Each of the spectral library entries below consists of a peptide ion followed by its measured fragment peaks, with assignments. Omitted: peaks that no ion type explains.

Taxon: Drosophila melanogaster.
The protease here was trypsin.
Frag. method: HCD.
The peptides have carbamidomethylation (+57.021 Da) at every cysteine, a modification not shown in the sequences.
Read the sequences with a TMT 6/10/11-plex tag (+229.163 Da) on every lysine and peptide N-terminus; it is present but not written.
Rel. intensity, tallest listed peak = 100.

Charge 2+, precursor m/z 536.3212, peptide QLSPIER
102.055   7 <immonium E>
112.087   10 <immonium R-NH3>
158.093   24 <y1-NH3>
175.119   96 <y1>
230.170   100 <whole tag>
287.135   15 <y2-NH3>
330.233   17 <a1>
340.187   10 <int(PIE)>
358.228   47 <b1>
443.318   6 <a2>
471.313   33 <b2>
497.272   21 <y4-NH3>
514.298   10 <y4>
530.351   6 <a3>
540.335   25 <b3-H2O>
558.345   50 <b3>
584.304   6 <y5-NH3>
601.330   8 <y5>
714.416   10 <y6>
Probability correct: 90%

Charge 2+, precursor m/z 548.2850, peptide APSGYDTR
112.087   6 <immonium R-NH3>
136.076   19 <immonium Y>
158.093   21 <y1-NH3>
175.119   39 <y1>
224.103   7 <int(PSG-H2O)>
230.170   100 <whole tag>
242.113   6 <int(PSG)>
258.157   5 <y2-H2O>
259.140   11 <y2-NH3>
273.212   20 <a1>
276.167   91 <y2>
301.207   23 <b1>
336.119   3 <int(GYD)>
374.167   3 <y3-NH3>
423.151   3 <int(SGYD)>
485.293   4 <b3>
514.318   3 <a4>
520.204   7 <int(PSGYD)>
542.314   8 <b4>
795.365   8 <y7>
820.404   6 <b6>
Probability correct: 95%

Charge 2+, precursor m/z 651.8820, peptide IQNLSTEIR
112.087   7 <immonium R-NH3>
158.093   28 <y1-NH3>
175.119   65 <y1>
230.170   100 <whole tag>
271.177   15 <y2-NH3>
288.203   32 <y2>
315.259   15 <a1>
343.255   21 <b1>
356.193   7 <int(QNL)>
471.313   25 <b2>
585.357   23 <b3>
670.444   7 <a4>
698.438   6 <b4>
718.409   9 <y6>
785.472   10 <b5>
Probability correct: 99%

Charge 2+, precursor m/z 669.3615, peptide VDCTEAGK
230.171   100 <whole tag>
301.244   23 <a1>
329.239   22 <b1>
376.276   15 <y1>
433.298   19 <y2>
444.267   76 <b2>
504.335   19 <y3>
576.303   3 <a3>
604.296   5 <b3>
633.378   7 <y4>
660.355   5 <precursor-H2O²⁺>
677.352   4 <a4>
705.345   4 <b4>
734.427   9 <y5>
806.394   4 <a5>
834.387   8 <b5>
876.448   3 <y6-H2O>
877.427   3 <y6-NH3>
894.457   43 <y6>
905.425   6 <b6>
962.445   4 <b7>
992.464   3 <y7-NH3>
1009.485   33 <y7>
Probability correct: 99%

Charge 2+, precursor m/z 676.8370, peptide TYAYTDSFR
112.087   12 <immonium R-NH3>
120.081   65 <immonium F>
136.076   100 <immonium Y>
158.092   38 <y1-NH3>
175.119   77 <y1>
207.113   63 <int(YA-CO)>
217.082   7 <int(TD)>
230.170   89 <whole tag>
235.108   34 <int(YA)>
237.124   14 <int(YT-CO)>
265.118   22 <int(YT)>
286.104   7 <int(TDS-H2O)>
303.223   18 <a1>
304.114   7 <int(TDS)>
305.161   18 <y2-NH3>
322.187   10 <y2>
331.218   29 <b1>
380.145   8 <int(YTD)>
409.219   51 <y3>
466.287   14 <a2>
494.281   37 <b2>
537.323   9 <a3>
565.318   41 <b3>
728.383   19 <b4>
944.454   9 <b6>
Probability correct: 99%